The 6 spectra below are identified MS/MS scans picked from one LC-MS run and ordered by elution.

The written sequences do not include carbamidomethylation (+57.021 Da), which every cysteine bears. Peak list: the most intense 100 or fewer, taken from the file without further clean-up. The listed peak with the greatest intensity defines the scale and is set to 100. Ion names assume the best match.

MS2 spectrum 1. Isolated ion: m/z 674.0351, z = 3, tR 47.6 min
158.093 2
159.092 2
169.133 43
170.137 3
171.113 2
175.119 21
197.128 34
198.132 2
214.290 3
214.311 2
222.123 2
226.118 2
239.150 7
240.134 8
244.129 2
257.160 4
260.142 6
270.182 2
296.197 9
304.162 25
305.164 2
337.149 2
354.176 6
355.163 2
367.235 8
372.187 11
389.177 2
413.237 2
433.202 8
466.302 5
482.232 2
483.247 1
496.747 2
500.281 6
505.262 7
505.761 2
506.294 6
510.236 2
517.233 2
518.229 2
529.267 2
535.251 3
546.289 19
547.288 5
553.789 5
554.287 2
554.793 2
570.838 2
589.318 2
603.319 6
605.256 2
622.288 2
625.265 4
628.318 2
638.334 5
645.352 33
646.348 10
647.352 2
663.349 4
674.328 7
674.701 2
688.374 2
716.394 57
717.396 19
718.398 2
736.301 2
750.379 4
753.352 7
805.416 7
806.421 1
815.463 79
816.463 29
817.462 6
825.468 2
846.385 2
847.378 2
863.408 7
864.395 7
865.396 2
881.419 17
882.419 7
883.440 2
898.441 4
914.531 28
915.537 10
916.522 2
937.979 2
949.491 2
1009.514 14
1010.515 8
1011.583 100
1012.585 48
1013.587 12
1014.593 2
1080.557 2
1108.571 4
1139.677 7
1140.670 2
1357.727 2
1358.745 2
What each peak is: 158.093 [y(1)-NH3], 169.133 [int. PV-CO], 170.137 [int. PV-CO M+1], 171.113 [int. VA], 175.119 [y(1)], 197.128 [int. PV], 198.132 [int. PV M+1], 239.150 [b(2)-H2O], 240.134 [b(2)-NH3], 244.129 [int. DK], 257.160 [b(2)], 260.142 [int. MK], 270.182 [int. VVA], 296.197 [int. PVV], 304.162 [y(2)], 305.164 [y(2) M+1], 354.176 [b(3)-H2O], 355.163 [b(3)-NH3], 367.235 [int. PVVA], 372.187 [b(3)], 413.237 [int. AVLE], 433.202 [y(3)], 466.302 [int. PVVAV], 496.747 [b(8)-NH3^2], 500.281 [b(4)], 505.262 [b(8)^2], 505.761 [b(8)^2 M+1], 506.294 [y(9)^2], 510.236 [int. KYSM], 529.267 [y(4)-NH3], 535.251 [int. QDKY], 546.289 [y(4)], 547.288 [y(4) M+1], 553.789 [b(9)^2], 554.287 [b(9)^2 M+1], 554.793 [b(9)^2 M+2], 603.319 [b(10)^2], 645.352 [y(5)], 663.349 [b(5)], 688.374 [b(12)^2], 716.394 [y(6)], 717.396 [y(6) M+1], 718.398 [y(6) M+2], 750.379 [b(6)], 815.463 [y(7)], 816.463 [y(7) M+1], 817.462 [y(7) M+2], 863.408 [b(7)-H2O], 864.395 [b(7)-NH3], 865.396 [b(7)-NH3 M+1], 881.419 [b(7)], 882.419 [b(7) M+1], 914.531 [y(8)], 915.537 [y(8) M+1], 937.979 [y(16)-NH3^2], 1009.514 [b(8)], 1010.515 [b(8) M+1], 1011.583 [y(9)], 1012.585 [y(9) M+1], 1013.587 [y(9) M+2], 1014.593 [y(9) M+3], 1139.677 [y(10)]
Best candidate: KQDKYSMKPVVAVLEER
Certainty: firm

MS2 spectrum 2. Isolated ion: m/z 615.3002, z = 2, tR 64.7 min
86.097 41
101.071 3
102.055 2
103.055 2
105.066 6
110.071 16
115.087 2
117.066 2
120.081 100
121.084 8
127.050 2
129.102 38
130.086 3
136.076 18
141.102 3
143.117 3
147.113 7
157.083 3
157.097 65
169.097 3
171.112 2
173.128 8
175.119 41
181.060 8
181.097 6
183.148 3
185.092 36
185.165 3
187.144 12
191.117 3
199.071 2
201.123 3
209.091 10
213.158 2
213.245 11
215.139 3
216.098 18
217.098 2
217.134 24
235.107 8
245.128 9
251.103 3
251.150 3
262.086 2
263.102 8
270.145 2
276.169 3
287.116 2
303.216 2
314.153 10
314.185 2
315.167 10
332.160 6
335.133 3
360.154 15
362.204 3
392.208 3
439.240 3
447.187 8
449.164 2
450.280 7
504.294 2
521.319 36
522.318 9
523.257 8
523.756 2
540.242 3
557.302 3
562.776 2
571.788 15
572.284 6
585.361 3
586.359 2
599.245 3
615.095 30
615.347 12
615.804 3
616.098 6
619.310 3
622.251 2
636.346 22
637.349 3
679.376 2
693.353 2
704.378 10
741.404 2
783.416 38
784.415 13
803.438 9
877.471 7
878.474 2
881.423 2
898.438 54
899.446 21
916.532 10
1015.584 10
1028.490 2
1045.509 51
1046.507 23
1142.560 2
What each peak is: 120.081 [imm F], 121.084 [imm F M+1], 157.097 [a(2)], 175.119 [y(1)], 185.092 [b(2)], 217.134 [int. PF-CO], 235.107 [int. FD-CO], 245.128 [int. PF], 263.102 [int. FD], 276.169 [int. FK], 303.216 [y(2)], 314.153 [b(3)-H2O], 332.160 [b(3)], 360.154 [int. PFD], 392.208 [y(6)^2], 447.187 [b(4)], 449.164 [int. DFDA], 450.280 [y(3)], 504.294 [y(4)-NH3], 521.319 [y(4)], 522.318 [y(4) M+1], 523.257 [y(8)^2], 523.756 [y(8)^2 M+1], 562.776 [y(9)-H2O^2], 571.788 [y(9)^2], 572.284 [y(9)^2 M+1], 622.251 [int. PFDFD], 636.346 [y(5)], 637.349 [y(5) M+1], 783.416 [y(6)], 784.415 [y(6) M+1], 881.423 [y(7)-NH3], 898.438 [y(7)], 899.446 [y(7) M+1], 1028.490 [y(8)-NH3], 1045.509 [y(8)], 1046.507 [y(8) M+1], 1142.560 [y(9)]
Best candidate: SPFDFDAFKR
Certainty: firm

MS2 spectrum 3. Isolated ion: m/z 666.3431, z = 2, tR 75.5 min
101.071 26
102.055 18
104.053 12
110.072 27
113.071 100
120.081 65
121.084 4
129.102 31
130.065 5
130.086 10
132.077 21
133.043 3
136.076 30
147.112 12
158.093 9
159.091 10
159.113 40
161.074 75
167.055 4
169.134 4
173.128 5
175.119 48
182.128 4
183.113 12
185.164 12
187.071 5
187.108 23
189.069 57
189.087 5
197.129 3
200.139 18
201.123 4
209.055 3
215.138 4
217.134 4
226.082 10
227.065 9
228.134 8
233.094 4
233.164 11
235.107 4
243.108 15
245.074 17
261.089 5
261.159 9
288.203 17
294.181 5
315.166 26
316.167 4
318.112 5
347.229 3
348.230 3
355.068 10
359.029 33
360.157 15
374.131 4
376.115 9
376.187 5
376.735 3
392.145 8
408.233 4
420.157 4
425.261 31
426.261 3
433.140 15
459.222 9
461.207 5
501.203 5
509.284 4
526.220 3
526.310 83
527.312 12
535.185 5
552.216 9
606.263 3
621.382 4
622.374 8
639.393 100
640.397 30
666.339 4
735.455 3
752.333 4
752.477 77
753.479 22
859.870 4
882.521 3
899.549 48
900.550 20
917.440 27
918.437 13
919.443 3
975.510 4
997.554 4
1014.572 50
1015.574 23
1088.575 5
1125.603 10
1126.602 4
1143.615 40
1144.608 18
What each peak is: 102.055 [imm E], 104.053 [imm M], 110.072 [imm H], 120.081 [imm F], 121.084 [imm F M+1], 158.093 [y(1)-NH3], 161.074 [a(2)], 175.119 [y(1)], 189.069 [b(2)], 197.129 [int. LT-H2O], 215.138 [int. LT], 227.065 [int. ED-H2O], 233.094 [int. ME-CO], 233.164 [int. FL-CO], 245.074 [int. ED], 261.089 [int. ME], 261.159 [int. FL], 288.203 [y(2)], 318.112 [b(3)], 374.131 [int. EDF-H2O], 376.115 [int. MED], 376.187 [int. DFL], 392.145 [int. EDF], 408.233 [y(3)-NH3], 425.261 [y(3)], 426.261 [y(3) M+1], 433.140 [b(4)], 509.284 [y(4)-NH3], 526.310 [y(4)], 527.312 [y(4) M+1], 621.382 [y(5)-H2O], 639.393 [y(5)], 640.397 [y(5) M+1], 666.339 [prec^2], 735.455 [y(6)-NH3], 752.477 [y(6)], 753.479 [y(6) M+1], 882.521 [y(7)-NH3], 899.549 [y(7)], 900.550 [y(7) M+1], 997.554 [y(8)-NH3], 1014.572 [y(8)], 1015.574 [y(8) M+1], 1125.603 [y(9)-H2O], 1126.602 [y(9)-H2O M+1], 1143.615 [y(9)]
Best candidate: GMEDFLLTHIR
Certainty: firm

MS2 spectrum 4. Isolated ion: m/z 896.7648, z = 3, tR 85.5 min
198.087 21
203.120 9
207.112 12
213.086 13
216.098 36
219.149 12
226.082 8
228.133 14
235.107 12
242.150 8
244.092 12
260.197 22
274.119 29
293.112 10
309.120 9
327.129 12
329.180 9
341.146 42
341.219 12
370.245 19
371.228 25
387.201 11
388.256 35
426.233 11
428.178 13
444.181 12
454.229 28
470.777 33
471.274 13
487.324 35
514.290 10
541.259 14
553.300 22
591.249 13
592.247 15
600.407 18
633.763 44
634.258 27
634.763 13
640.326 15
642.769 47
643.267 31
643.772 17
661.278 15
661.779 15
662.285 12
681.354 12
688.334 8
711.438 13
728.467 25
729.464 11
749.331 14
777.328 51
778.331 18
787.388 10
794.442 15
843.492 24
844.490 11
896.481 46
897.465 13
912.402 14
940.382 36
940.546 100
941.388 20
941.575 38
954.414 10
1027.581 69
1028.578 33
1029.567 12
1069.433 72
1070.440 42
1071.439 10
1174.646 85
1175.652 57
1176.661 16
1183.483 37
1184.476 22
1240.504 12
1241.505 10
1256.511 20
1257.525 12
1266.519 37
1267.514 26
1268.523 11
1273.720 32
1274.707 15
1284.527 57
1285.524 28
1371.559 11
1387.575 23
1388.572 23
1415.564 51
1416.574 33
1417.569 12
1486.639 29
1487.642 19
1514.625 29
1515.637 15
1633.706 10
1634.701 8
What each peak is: 198.087 [int. NT-H2O], 207.112 [int. FS-CO], 213.086 [int. PD], 216.098 [int. NT], 226.082 [int. EN-H2O], 228.133 [int. VQ], 235.107 [int. FS], 242.150 [int. QL], 244.092 [int. EN], 260.197 [y(2)], 293.112 [int. YE], 341.146 [int. PDQ], 341.219 [int. QLV], 370.245 [y(3)-H2O], 371.228 [y(3)-NH3], 388.256 [y(3)], 428.178 [int. SPDQ], 444.181 [b(4)], 454.229 [int. PDQL], 470.777 [y(8)^2], 471.274 [y(8)^2 M+1], 487.324 [y(4)], 514.290 [y(9)^2], 553.300 [int. PDQLV], 591.249 [b(5)], 592.247 [b(9)^2], 600.407 [y(5)], 633.763 [b(10)-H2O^2], 642.769 [b(10)^2], 643.267 [b(10)^2 M+1], 643.772 [b(10)^2 M+2], 681.354 [int. PDQLVQ], 711.438 [y(6)-NH3], 728.467 [y(6)], 729.464 [y(6) M+1], 749.331 [a(6)], 777.328 [b(6)], 778.331 [b(6) M+1], 843.492 [y(7)], 844.490 [y(7) M+1], 912.402 [a(7)], 940.382 [b(7)], 940.546 [y(8)], 941.388 [b(7) M+1], 1027.581 [y(9)], 1028.578 [y(9) M+1], 1069.433 [b(8)], 1070.440 [b(8) M+1], 1071.439 [b(8) M+2], 1174.646 [y(10)], 1175.652 [y(10) M+1], 1176.661 [y(10) M+2], 1183.483 [b(9)], 1184.476 [b(9) M+1], 1266.519 [b(10)-H2O], 1267.514 [b(10)-H2O M+1], 1268.523 [b(10)-H2O M+2], 1273.720 [y(11)], 1284.527 [b(10)], 1285.524 [b(10) M+1], 1387.575 [a(11)], 1388.572 [a(11) M+1], 1415.564 [b(11)], 1416.574 [b(11) M+1], 1417.569 [b(11) M+2], 1486.639 [a(12)], 1487.642 [a(12) M+1], 1514.625 [b(12)], 1515.637 [b(12) M+1]
Best candidate: DGDRFWYENTMVFSPDQLVQLK
Certainty: firm

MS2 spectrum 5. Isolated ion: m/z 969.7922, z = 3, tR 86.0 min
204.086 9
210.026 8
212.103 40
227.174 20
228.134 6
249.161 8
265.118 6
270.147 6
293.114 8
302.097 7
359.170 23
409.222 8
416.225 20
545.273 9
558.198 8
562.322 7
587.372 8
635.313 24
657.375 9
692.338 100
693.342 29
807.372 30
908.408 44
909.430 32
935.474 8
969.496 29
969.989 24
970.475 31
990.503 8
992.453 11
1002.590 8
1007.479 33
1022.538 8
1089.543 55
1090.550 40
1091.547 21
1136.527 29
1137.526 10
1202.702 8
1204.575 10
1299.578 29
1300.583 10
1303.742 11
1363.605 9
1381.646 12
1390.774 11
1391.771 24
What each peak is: 227.174 [b(2)], 228.134 [int. VQ], 265.118 [int. TY], 293.114 [int. YE], 409.222 [y(3)], 635.313 [y(5)], 692.338 [y(6)], 693.342 [y(6) M+1], 807.372 [y(7)], 908.408 [y(8)], 990.503 [b(9)], 1007.479 [y(9)], 1136.527 [y(10)], 1137.526 [y(10) M+1], 1299.578 [y(11)], 1300.583 [y(11) M+1], 1381.646 [b(12)]
Best candidate: LLLTYAGEEFEDVQYEVTDGPEFSR
Certainty: good

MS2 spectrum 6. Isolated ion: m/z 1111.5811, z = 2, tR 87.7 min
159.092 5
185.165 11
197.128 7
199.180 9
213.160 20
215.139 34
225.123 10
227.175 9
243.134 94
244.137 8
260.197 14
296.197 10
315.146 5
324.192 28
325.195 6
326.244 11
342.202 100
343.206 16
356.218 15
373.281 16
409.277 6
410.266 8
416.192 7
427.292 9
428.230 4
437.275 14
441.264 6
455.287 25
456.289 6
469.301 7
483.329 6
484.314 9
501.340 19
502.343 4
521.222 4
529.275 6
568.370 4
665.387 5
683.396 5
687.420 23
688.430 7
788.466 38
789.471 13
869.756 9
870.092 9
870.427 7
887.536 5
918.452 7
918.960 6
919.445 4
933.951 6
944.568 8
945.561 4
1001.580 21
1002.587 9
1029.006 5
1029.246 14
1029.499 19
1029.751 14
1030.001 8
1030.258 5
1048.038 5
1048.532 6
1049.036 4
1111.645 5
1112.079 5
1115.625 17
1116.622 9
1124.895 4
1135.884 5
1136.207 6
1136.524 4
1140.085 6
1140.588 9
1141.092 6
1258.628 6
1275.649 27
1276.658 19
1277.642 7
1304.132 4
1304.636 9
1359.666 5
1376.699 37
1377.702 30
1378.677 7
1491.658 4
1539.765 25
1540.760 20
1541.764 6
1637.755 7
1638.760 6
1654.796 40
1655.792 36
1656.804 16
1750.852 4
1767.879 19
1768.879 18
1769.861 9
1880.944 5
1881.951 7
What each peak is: 159.092 [imm W], 185.165 [int. LV-CO], 199.180 [int. LL-CO], 213.160 [int. LV], 215.139 [a(2)], 225.123 [b(2)-H2O], 227.175 [int. LL], 243.134 [b(2)], 244.137 [b(2) M+1], 260.197 [y(2)], 315.146 [int. WQ], 324.192 [b(3)-H2O], 325.195 [b(3)-H2O M+1], 326.244 [int. LVL], 342.202 [b(3)], 343.206 [b(3) M+1], 373.281 [y(3)], 416.192 [int. TWQ], 427.292 [a(4)], 428.230 [int. WQL], 437.275 [b(4)-H2O], 455.287 [b(4)], 456.289 [b(4) M+1], 483.329 [y(4)-H2O], 484.314 [y(4)-NH3], 501.340 [y(4)], 502.343 [y(4) M+1], 529.275 [int. TWQL], 568.370 [b(5)], 665.387 [b(6)-H2O], 683.396 [b(6)], 687.420 [y(5)], 788.466 [y(6)], 789.471 [y(6) M+1], 887.536 [y(7)], 1001.580 [y(9)], 1002.587 [y(9) M+1], 1115.625 [y(10)], 1116.622 [y(10) M+1], 1258.628 [y(11)-NH3], 1275.649 [y(11)], 1276.658 [y(11) M+1], 1359.666 [y(12)-NH3], 1376.699 [y(12)], 1377.702 [y(12) M+1], 1539.765 [y(13)], 1540.760 [y(13) M+1], 1541.764 [y(13) M+2], 1637.755 [y(14)-NH3], 1638.760 [y(14)-NH3 M+1], 1654.796 [y(14)], 1655.792 [y(14) M+1], 1656.804 [y(14) M+2], 1750.852 [y(15)-NH3], 1767.879 [y(15)], 1768.879 [y(15) M+1], 1880.944 [y(16)], 1881.951 [y(16) M+1]
Best candidate: ELVLLDYTCNGGVTWQLLK
Certainty: firm

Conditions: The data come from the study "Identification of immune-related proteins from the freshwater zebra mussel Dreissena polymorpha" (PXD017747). The origin of the sample is Dreissena polymorpha. Protease for the digest: trypsin. The instrument in this experiment was Q Exactive HF.